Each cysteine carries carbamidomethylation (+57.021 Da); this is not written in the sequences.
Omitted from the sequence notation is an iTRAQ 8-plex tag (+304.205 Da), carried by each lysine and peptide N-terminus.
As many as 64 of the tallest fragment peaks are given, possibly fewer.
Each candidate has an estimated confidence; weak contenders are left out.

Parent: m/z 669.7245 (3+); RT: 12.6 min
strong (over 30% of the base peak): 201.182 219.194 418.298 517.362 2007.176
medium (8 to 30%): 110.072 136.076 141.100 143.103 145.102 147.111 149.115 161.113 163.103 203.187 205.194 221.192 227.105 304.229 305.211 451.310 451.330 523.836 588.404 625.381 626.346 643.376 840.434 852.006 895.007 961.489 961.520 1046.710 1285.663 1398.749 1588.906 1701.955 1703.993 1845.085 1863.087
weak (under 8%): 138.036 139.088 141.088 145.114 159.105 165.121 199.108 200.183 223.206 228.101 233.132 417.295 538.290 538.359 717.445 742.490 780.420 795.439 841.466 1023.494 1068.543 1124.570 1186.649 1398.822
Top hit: LVAEEDYKK - almost certain
Modified residues: only the fixed ones; Formula: C70[13C]21H151N20[15N]3O26; Monoisotopic mass: 2006.1816 Da; Matched intensity: 33%
Explained peaks:
  136.076 Y immonium
  305.211 intact tag
  418.298 b1
  451.310 y1
  517.362 b2
  523.836 y3(2+)
  588.404 b3
  717.445 b4
  795.439 y8(2+)
  840.434 internal EDYK
  961.520 b6
  1124.570 b7
  2007.176 p

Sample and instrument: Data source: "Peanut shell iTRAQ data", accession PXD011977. Origin (species): Arachis hypogaea. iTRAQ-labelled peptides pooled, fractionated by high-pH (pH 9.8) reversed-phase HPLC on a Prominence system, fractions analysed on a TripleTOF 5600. Experimental condition: run type: fraction series; material: shell; extract: high-pH reversed-phase peptide fraction; itraq channels: mixed treatment conditions. Digestion of the proteins employed trypsin. Data acquired on TripleTOF 5600.